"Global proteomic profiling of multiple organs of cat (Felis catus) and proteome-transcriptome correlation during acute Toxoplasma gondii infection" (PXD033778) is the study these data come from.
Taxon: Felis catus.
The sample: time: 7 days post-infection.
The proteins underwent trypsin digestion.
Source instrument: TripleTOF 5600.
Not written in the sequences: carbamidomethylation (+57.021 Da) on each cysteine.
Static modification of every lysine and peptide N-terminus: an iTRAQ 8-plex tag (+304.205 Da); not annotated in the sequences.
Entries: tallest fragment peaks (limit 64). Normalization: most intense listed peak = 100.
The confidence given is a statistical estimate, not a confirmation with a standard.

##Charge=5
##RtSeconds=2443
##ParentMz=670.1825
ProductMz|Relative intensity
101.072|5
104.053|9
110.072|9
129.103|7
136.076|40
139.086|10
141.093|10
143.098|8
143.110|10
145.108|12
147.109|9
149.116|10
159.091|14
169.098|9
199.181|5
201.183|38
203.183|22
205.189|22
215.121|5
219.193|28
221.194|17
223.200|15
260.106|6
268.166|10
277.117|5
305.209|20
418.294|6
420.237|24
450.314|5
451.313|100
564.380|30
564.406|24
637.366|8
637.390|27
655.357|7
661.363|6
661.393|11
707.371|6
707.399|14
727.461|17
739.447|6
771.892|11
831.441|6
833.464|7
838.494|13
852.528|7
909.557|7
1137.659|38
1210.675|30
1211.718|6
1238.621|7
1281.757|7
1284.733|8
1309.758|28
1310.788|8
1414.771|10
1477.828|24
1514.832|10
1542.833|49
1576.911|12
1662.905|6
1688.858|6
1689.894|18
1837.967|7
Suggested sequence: KDETQVPAVVAFSQGVQGFIWK
Probability correct: 90%
PTMs: only the fixed ones
Elemental formula: C134[13C]21H244N37[15N]3O41
Precursor error: -2.7 ppm
Explained intensity: 28%
Backbone bonds with an ion: 8 of 21
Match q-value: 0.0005
Taxon: Felis catus
Order taken from the database: K1-D2, E3-Q5, P7-A8, A11-I20
Annotated peaks: 451.313 = y1, 637.390 = y2, 852.528 = b2, 1210.675 = b5, 1309.758 = b6, 1477.828 = b8, 1576.911 = b9, 838.494 = b10++, 159.091 = imm. W, 305.209 = intact tag